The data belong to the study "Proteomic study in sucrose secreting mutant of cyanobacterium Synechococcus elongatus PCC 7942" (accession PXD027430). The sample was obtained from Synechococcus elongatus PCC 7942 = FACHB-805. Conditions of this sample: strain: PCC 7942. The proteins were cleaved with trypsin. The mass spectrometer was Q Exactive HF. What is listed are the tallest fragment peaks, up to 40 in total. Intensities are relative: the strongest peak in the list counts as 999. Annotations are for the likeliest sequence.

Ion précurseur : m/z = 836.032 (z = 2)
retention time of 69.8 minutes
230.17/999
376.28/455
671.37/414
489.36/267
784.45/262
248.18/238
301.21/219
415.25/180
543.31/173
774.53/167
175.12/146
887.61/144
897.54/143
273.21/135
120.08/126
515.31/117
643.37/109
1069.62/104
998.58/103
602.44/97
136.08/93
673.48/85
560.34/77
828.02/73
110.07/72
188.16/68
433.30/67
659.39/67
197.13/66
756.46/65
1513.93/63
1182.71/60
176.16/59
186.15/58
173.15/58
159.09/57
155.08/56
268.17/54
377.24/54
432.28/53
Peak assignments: 376.28 [y1] | 489.36 [y2] | 602.44 [y3] | 673.48 [y4] | 774.53 [y5] | 887.61 [y6] | 301.21 [b1] | 415.25 [b2] | 543.31 [b3] | 671.37 [b4] | 784.45 [b5] | 897.54 [b6] | 998.58 [b7] | 1069.62 [b8] | 1182.71 [b9] | 273.21 [a1] | 515.31 [a3] | 643.37 [a4] | 756.46 [a5] | 230.17 [tag ion]
Proposed sequence: [TMT6plex]-ANQQIITAILK[TMT6plex]
ID confidence: confident, 99%
Formula: C70[13C]8H137N17[15N]2O20
Matched intensity: 73%
Backbone bonds with an ion: 10 of 10
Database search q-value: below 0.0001
Protein match: Adenine DNA glycosylase (Synpcc7942_0673, Q31QG4)
Residues: 346-356
Organism: Synechococcus elongatus
Measured neutral mass: 1670.049 Da
Order taken from the database: none